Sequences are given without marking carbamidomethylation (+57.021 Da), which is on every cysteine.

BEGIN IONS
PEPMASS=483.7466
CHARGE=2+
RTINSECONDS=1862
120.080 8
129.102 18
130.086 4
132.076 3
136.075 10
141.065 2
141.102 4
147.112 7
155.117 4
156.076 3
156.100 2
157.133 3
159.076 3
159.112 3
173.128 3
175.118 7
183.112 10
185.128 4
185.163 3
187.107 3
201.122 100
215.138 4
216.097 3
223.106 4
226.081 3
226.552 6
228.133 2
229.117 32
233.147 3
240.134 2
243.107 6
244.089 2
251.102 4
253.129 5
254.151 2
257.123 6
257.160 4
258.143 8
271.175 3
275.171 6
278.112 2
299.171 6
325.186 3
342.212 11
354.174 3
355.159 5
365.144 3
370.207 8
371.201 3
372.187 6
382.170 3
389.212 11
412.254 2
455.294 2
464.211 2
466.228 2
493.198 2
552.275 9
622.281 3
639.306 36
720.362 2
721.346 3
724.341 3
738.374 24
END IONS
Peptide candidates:
- DLVSYNQK (prob. 99%)
Modified residues: none
Calculated mass: 965.4818 Da
Precursor error: -3.3 ppm
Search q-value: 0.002
From protein: Glycogen debranching enzyme GlgX (Ferpe_0213, H9UA21)
Position in protein: 483-490
Observed mass: 965.479 Da
Order taken from the database: D1-L2
Fragment ions: 129.102 -> y1-H2O | 130.086 -> y1-NH3 | 136.075 -> immonium Y | 147.112 -> y1 | 159.112 -> internal-VS-CO | 187.107 -> internal-VS | 201.122 -> a2 | 223.106 -> internal-SY-CO | 229.117 -> b2 | 243.107 -> internal-NQ | 251.102 -> internal-SY | 257.160 -> y2-H2O | 258.143 -> y2-NH3 | 275.171 -> y2 | 278.112 -> internal-YN | 365.144 -> internal-SYN | 371.201 -> y3-H2O | 372.187 -> y3-NH3 | 389.212 -> y3 | 464.211 -> internal-VSYN | 493.198 -> internal-SYNQ | 552.275 -> y4 | 622.281 -> y5-NH3 | 639.306 -> y5 | 720.362 -> y6-H2O | 721.346 -> y6-NH3 | 738.374 -> y6

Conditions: Biological source: Fervidobacterium pennivorans DSM 9078. Recorded for this sample: strain: DSM 9078; genome: CP003260. Digested with trypsin. Instrument = Orbitrap Exploris 480.